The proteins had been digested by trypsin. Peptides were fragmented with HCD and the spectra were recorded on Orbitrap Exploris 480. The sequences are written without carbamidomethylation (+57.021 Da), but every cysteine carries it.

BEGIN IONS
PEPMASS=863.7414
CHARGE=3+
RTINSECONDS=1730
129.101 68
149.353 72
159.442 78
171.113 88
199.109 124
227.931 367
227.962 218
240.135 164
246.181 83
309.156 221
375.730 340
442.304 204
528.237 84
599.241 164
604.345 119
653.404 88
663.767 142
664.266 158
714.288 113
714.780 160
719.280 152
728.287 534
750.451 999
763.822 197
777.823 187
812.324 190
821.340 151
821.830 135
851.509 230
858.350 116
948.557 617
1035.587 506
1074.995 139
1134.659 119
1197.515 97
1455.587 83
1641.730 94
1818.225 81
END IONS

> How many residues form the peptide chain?
24 amino acid residues.

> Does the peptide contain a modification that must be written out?
Yes. Present: cyclisation to pyroglutamate on the N-terminus.

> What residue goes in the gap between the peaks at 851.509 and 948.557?
With a residue mass of 97.053, proline (P) matches the gap of 97.048.

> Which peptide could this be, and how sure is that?
(pyro)-QKSNSQSDSHDEEVSPTPPNPVVK
Confidence: near certain

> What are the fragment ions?
int(PT-28) (171.113) | int(PT) (199.109) | b2 (240.135) | y2 (246.181) | b3-18 (309.156) | y7^2 (375.730) | y4 (442.304) | b5 (528.237) | b11^2 (599.241) | int(PPNPVV) (604.345) | y6 (653.404) | b12^2 (663.767) | b12^2 M+1 (664.266) | b13-18^2 (719.280) | b13^2 (728.287) | y7 (750.451) | b14^2 (777.823) | b15-18^2 (812.324) | b15^2 (821.340) | y8 (851.509) | y9 (948.557) | y10 (1035.587) | y11 (1134.659) | b13 (1455.587)

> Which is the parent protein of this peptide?
cAMP-dependent protein kinase type I-beta regulatory subunit (PRKAR1B, A0A0P6JFX6, Heterocephalus glaber), residues 69 to 92 (other genes whose proteins hold it: 1).